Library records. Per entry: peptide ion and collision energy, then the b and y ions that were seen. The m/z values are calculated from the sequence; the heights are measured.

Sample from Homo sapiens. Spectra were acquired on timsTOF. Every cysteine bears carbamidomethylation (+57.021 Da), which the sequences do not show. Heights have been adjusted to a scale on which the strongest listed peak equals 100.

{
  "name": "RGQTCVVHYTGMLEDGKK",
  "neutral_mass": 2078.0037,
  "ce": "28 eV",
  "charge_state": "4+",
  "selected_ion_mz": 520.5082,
  "peak_list": [[224.132, 14, "y4++"], [302.137, 11, "b5++"], [332.229, 11, "y3"], [342.188, 23, "b3"], [345.195, 13, "y6++"], [443.236, 7, "b4"], [447.256, 33, "y4"], [469.735, 100, "b8++"], [551.267, 35, "b9++"], [576.299, 58, "y5"], [601.790, 7, "b10++"], [603.267, 37, "b5"], [630.301, 56, "b11++"], [639.811, 10, "y11++"], [689.345, 14, "y12++"], [689.383, 24, "y6"], [695.821, 20, "b12++"], [702.335, 17, "b6"], [738.879, 12, "y13++"], [752.363, 7, "b13++"], [801.404, 21, "b7"], [820.423, 7, "y7"], [874.398, 10, "b15++"], [877.445, 11, "y8"], [938.463, 19, "b8"], [978.492, 10, "y9"], [1141.556, 9, "y10"], [1278.615, 12, "y11"]]
}

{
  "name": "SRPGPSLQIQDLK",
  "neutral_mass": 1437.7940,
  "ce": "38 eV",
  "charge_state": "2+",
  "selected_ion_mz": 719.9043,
  "peak_list": [[503.282, 78, "y4"], [582.299, 72, "b6"], [695.383, 64, "b7"], [823.442, 54, "b8"], [936.526, 89, "b9"], [1064.585, 54, "b10"], [1179.612, 82, "b11"], [1195.668, 70, "y11"], [1292.696, 100, "b12"]]
}

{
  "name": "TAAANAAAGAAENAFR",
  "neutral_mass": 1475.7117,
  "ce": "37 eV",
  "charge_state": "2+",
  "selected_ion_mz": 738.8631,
  "peak_list": [[244.129, 23, "b3"], [315.166, 25, "b4"], [393.224, 30, "y3"], [429.209, 18, "b5"], [500.246, 39, "b6"], [507.267, 20, "y4"], [571.283, 20, "b7"], [636.310, 49, "y5"], [642.321, 21, "b8"], [699.342, 17, "b9"], [707.347, 35, "y6"], [770.379, 14, "b10"], [778.384, 58, "y7"], [835.406, 64, "y8"], [841.416, 7, "b11"], [906.443, 100, "y9"], [977.480, 98, "y10"], [1048.517, 41, "y11"], [1162.560, 23, "y12"], [1233.597, 25, "y13"], [1304.634, 10, "y14"]]
}

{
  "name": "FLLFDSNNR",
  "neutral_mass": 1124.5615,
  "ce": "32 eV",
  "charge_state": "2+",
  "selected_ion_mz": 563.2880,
  "peak_list": [[261.160, 55, "b2"], [490.237, 46, "y4"], [521.312, 29, "b4"], [605.264, 100, "y5"], [752.332, 26, "y6"], [865.416, 91, "y7"]]
}

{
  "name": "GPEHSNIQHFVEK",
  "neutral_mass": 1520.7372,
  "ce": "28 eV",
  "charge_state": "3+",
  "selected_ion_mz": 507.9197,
  "peak_list": [[276.155, 85, "y2"], [421.183, 100, "b4"], [500.733, 80, "b9++"], [508.215, 54, "b5"], [522.292, 59, "y4"], [574.268, 53, "b10++"], [619.817, 65, "y10++"], [622.258, 60, "b6"], [659.351, 89, "y5"], [688.323, 89, "b12++"], [735.342, 83, "b7"], [787.410, 96, "y6"], [863.401, 43, "b8"]]
}

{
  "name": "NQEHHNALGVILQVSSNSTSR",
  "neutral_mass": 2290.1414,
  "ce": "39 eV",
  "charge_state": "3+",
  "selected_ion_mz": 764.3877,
  "peak_list": [[182.103, 3, "y3++"], [380.660, 18, "b6++"], [416.178, 32, "b7++"], [450.231, 19, "y4"], [472.720, 33, "b8++"], [483.236, 3, "y9++"], [501.231, 62, "b9++"], [539.778, 37, "y10++"], [550.765, 100, "b10++"], [564.274, 26, "y5"], [607.307, 15, "b11++"], [646.269, 37, "b5"], [651.306, 34, "y6"], [663.849, 24, "b12++"], [738.338, 30, "y7"], [760.312, 29, "b6"], [766.426, 29, "y15++"], [831.349, 24, "b7"], [837.406, 20, "y8"], [965.465, 35, "y9"], [1001.455, 13, "b9"], [1078.549, 25, "y10"], [1100.523, 23, "b10"], [1191.633, 23, "y11"], [1213.607, 14, "b11"]]
}

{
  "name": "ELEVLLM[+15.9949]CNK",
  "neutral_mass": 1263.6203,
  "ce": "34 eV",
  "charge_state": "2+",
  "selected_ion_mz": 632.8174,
  "peak_list": [[372.177, 100, "b3"], [421.186, 55, "y3"], [471.245, 38, "b4"], [568.222, 49, "y4"], [584.329, 76, "b5"], [681.306, 66, "y5"], [794.390, 95, "y6"], [893.458, 46, "y7"], [1022.501, 79, "y8"]]
}